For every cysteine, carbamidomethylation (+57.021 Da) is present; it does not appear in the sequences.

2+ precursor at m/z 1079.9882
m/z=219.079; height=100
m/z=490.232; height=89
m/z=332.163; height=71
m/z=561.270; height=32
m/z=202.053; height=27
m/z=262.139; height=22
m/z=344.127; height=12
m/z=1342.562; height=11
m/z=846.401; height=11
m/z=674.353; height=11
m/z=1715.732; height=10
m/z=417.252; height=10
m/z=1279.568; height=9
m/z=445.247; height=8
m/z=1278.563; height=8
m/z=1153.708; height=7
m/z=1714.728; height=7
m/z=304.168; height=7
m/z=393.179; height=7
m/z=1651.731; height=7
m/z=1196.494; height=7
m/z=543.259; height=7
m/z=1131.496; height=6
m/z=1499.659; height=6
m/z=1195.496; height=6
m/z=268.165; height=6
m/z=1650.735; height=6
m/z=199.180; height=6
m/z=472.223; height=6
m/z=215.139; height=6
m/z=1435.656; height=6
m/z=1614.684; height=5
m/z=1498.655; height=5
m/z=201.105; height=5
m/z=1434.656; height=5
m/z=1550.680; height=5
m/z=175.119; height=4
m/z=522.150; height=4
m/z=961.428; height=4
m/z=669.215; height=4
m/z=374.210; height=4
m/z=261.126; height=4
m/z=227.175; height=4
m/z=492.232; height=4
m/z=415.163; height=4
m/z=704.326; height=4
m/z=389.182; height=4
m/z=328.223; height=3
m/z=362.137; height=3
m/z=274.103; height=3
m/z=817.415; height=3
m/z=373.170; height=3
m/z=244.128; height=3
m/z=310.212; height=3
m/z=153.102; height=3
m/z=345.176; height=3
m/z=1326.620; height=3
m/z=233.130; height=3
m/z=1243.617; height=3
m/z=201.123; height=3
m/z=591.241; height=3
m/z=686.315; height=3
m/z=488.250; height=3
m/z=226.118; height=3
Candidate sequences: {"AM[+15.9949]IITDGVFSM[+15.9949]DGDIAPMDK": "firm"}
Chemical formula: C91H147N21O33S3
Protein match: 8-amino-7-oxononanoate synthase (COPRO5265_1289, B5Y9Z4)
Protein positions: 171-190
Protein's organism: Coprothermobacter proteolyticus
Fragment ions:
199.18	II-CO internal
215.14	IT internal
219.08	b2
227.18	II internal
233.13	M[+15.9949]I-CO internal
244.13	y2-H2O
261.13	M[+15.9949]I internal
262.14	y2
268.17	b3-CH4SO
274.10	TDG internal
304.17	a3
310.21	IIT-H2O internal
328.22	IIT internal
332.16	b3
344.13	PMD internal
373.17	TDGV internal
374.21	M[+15.9949]II internal
393.18	y3
415.16	APMD internal
417.25	a4
445.25	b4
472.22	y4-H2O
490.23	y4
543.26	y5-H2O
561.27	y5
674.35	y6
817.42	b8
846.40	y8
961.43	y9
1131.50	y11-CH4SO
1195.50	y11
1196.49	y11 iso1
1278.56	y12-CH4SO
1279.57	y12-CH4SO iso1
1342.56	y12
1434.66	y14-CH4SO
1435.66	y14-CH4SO iso1
1498.66	y14
1499.66	y14 iso1
1650.74	y16-CH4SO
1651.73	b16-H2O
1714.73	y16
1715.73	y16 iso1

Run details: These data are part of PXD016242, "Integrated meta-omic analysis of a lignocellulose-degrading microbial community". Experimental condition: organism: SEM1b microbial consortium (Ruminiclostridium thermocellum, Coprothermobacter proteolyticus, Methanothermobacter thermautotrophicus and others); material: cells from culture; medium: spruce cellulose medium; time: 18 h. Peptides were generated by digestion with trypsin. Run on Q Exactive, fragmented with HCD.